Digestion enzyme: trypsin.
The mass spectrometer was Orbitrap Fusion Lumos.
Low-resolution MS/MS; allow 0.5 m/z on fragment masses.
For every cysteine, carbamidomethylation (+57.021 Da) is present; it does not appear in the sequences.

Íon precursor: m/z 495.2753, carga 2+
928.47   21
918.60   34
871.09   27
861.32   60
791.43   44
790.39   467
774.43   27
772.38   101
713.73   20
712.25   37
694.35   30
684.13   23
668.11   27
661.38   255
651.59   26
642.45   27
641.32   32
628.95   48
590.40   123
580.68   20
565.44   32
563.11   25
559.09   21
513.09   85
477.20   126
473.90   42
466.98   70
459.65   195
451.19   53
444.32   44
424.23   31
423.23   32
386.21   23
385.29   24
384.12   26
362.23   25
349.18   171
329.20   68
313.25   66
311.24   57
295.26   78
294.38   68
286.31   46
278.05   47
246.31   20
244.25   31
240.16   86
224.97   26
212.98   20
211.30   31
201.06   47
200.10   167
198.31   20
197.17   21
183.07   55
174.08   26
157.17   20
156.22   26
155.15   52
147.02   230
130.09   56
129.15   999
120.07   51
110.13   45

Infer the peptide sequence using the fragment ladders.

The neutral mass is 988.536 Da for the 2+ precursor at m/z 495.2753.

Beginning at water plus a proton (19.018), read the y ions from the C-terminus:
y1 147.02: +128.00 = K/Q
y2 278.05: +131.03 = M
y3 349.18: +71.13 = A
y4 477.20: +128.02 = K/Q
y5 590.40: +113.20 = L/I
y6 661.38: +70.98 = A
y7 790.39: +129.01 = E
Whole peptide (MH+) minus the last y ion: 199.15 = a mass that would fit A + K/Q

b series (read from the N-terminus; start 1.007, a proton):
b2 200.10: +199.09 = a mass that would fit A + K/Q
b3 329.20: +129.10 = E
b5 513.09: +183.89 = a mass that would fit A + L/I, or P + S
b6 641.32: +128.23 = K/Q
Gap between the last b ion and the whole peptide (MH+, less water): 330.21 = an unread stretch

Reading, N- to C-terminus: [gap 199.09]EAL(K/Q)AM(K/Q) (unresolved stretches are given as masses). L is written for L/I.

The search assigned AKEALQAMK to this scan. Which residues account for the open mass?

AK accounts for the 199.09 gap (calc. 199.132).
Peptide mass: 988.538 Da (calculated).

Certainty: firm, 99%
Annotation: 129.15 y1-H2O, 790.39 y7, 661.38 y6, 147.02 y1, 459.65 y8^2, 349.18 y3, 200.10 b2, 477.20 y4, 590.40 y5, 772.38 y7-H2O, 513.09 b5, 329.20 b3, 311.24 b3-H2O, 183.07 b2-NH3, 278.05 y2, 791.43 y7+i, 641.32 b6, 694.35 b7-H2O